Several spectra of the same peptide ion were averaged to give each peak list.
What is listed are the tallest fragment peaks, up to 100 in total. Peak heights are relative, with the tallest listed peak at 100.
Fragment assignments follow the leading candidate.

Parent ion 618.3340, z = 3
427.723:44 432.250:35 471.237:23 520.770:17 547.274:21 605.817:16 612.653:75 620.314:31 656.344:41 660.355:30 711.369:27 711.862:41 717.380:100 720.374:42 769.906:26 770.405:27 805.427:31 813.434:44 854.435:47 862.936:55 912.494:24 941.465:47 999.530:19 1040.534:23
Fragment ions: 717.380 -> y(7), 612.653 -> prec-NH3^3, 862.936 -> y(17)^2, 941.465 -> y(9), 854.435 -> y(8), 813.434 -> b(8), 427.723 -> y(8)^2, 720.374 -> y(14)^2, 656.344 -> y(13)^2, 711.862 -> y(14)-NH3^2, 432.250 -> y(4), 805.427 -> y(16)^2, 660.355 -> y(6), 770.405 -> y(15)^2 13C, 711.369 -> b(14)^2, 769.906 -> y(15)^2, 912.494 -> b(9), 471.237 -> y(9)^2, 1040.534 -> y(10), 547.274 -> y(5), 999.530 -> b(10), 520.770 -> y(10)^2, 605.817 -> y(12)^2
Possible sequences:
1. KDAVQTGIVSHGLDGSIR, 0.99
Modified residues: none
Matched intensity: 96%
Order taken from the database: G7-I8, G15-R18

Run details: In terms of species, the sample is from Zea mays. Precursors were fragmented using CID.